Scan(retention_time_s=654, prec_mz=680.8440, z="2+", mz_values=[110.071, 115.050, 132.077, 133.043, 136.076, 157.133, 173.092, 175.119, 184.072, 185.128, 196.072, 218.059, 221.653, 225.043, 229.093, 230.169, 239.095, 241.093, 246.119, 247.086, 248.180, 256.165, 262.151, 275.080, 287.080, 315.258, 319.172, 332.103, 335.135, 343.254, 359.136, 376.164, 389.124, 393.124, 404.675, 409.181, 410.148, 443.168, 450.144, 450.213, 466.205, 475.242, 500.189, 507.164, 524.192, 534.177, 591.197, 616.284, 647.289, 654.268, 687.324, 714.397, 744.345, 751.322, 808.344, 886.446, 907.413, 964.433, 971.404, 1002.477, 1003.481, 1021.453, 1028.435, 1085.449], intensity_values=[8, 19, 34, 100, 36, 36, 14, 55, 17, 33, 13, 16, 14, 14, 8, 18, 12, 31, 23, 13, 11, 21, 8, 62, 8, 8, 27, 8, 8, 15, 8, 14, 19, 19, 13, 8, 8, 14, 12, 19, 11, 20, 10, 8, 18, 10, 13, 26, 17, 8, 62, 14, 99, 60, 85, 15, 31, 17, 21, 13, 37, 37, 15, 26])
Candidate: [+229.1629]-IAGQDGDYHR
Confidence: 0.90
Mods: a TMT 6/10/11-plex tag on the N-terminus
Calculated monoisotopic mass: 1359.6734 Da
Explained intensity: 14%
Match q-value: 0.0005
Neutral mass: 1359.673 Da
Stretches of unproven order: A2-D5, G6-D7, Y8-H9
Identified fragments: 175.119: y(1); 475.242: y(3); 647.289: y(5); 343.254: b(1); 714.397: b(5); 886.446: b(7); 315.258: a(1); 110.071: Imm-H; 136.076: Imm-Y; 230.169: intact tag

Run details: The origin of the sample is Oceanidesulfovibrio marinus. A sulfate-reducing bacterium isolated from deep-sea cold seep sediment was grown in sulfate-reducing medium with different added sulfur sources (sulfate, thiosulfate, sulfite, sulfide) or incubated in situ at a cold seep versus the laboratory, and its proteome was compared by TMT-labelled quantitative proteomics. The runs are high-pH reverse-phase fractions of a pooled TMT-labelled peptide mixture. Sample details: run type: fraction series; strain: CS1; material: cells. Proteolysis: trypsin. The instrument was Q Exactive Plus, and the fragmentation method was HCD.